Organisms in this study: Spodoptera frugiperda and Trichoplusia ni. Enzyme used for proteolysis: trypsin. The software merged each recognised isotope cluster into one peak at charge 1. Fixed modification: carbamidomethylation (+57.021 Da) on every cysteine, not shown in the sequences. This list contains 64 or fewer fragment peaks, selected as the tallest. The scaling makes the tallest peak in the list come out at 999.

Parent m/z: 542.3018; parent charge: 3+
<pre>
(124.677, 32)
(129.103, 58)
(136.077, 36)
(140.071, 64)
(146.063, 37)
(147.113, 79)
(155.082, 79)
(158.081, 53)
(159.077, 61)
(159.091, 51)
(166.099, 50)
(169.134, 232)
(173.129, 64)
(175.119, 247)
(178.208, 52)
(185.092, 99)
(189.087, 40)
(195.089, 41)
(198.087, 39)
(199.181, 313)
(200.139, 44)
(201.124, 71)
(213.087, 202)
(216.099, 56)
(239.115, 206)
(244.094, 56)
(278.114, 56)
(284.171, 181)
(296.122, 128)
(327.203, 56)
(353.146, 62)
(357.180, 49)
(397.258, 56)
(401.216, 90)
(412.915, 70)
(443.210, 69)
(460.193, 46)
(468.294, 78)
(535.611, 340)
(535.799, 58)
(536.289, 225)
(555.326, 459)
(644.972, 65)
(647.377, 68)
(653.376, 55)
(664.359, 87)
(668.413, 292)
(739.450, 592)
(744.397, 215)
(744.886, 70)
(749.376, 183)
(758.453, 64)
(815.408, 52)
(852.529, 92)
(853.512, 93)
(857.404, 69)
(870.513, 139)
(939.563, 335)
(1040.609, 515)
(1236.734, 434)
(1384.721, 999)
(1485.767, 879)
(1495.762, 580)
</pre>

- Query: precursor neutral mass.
  1623.884 Da. Working: subtract the proton mass 1.00728 from the m/z, then multiply by 3.

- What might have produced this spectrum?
  ETTGPVTSLALSAIHK (prob. 0.99)

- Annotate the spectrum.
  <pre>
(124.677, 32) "unassigned"
(129.103, 58) "y1-H2O"
(136.077, 36) "unassigned"
(140.071, 64) "unassigned"
(146.063, 37) "unassigned"
(147.113, 79) "y1"
(155.082, 79) "unassigned"
(158.081, 53) "unassigned"
(159.077, 61) "unassigned"
(159.091, 51) "unassigned"
(166.099, 50) "unassigned"
(169.134, 232) "unassigned"
(173.129, 64) "unassigned"
(175.119, 247) "unassigned"
(178.208, 52) "unassigned"
(185.092, 99) "unassigned"
(189.087, 40) "unassigned"
(195.089, 41) "unassigned"
(198.087, 39) "unassigned"
(199.181, 313) "unassigned"
(200.139, 44) "unassigned"
(201.124, 71) "unassigned"
(213.087, 202) "b2-H2O"
(216.099, 56) "unassigned"
(239.115, 206) "unassigned"
(244.094, 56) "unassigned"
(278.114, 56) "unassigned"
(284.171, 181) "y2"
(296.122, 128) "unassigned"
(327.203, 56) "unassigned"
(353.146, 62) "unassigned"
(357.180, 49) "internal TTGP"
(397.258, 56) "y3"
(401.216, 90) "unassigned"
(412.915, 70) "unassigned"
(443.210, 69) "unassigned"
(460.193, 46) "unassigned"
(468.294, 78) "y4"
(535.611, 340) "unassigned"
(535.799, 58) "unassigned"
(536.289, 225) "precursor-H2O 3+"
(555.326, 459) "y5"
(644.972, 65) "unassigned"
(647.377, 68) "y13 2+"
(653.376, 55) "unassigned"
(664.359, 87) "unassigned"
(668.413, 292) "y6"
(739.450, 592) "y7"
(744.397, 215) "unassigned"
(744.886, 70) "unassigned"
(749.376, 183) "unassigned"
(758.453, 64) "unassigned"
(815.408, 52) "unassigned"
(852.529, 92) "y8"
(853.512, 93) "unassigned"
(857.404, 69) "unassigned"
(870.513, 139) "unassigned"
(939.563, 335) "y9"
(1040.609, 515) "y10"
(1236.734, 434) "y12"
(1384.721, 999) "unassigned"
(1485.767, 879) "unassigned"
(1495.762, 580) "unassigned"
</pre>

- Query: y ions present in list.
  y1, y2, y3, y4, y5, y6, y7, y8, y9, y10, y12 and y13.

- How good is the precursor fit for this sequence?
  Referenced to the computed m/z of 542.3017, the error is +0.2 ppm.

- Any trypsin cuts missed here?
  Zero.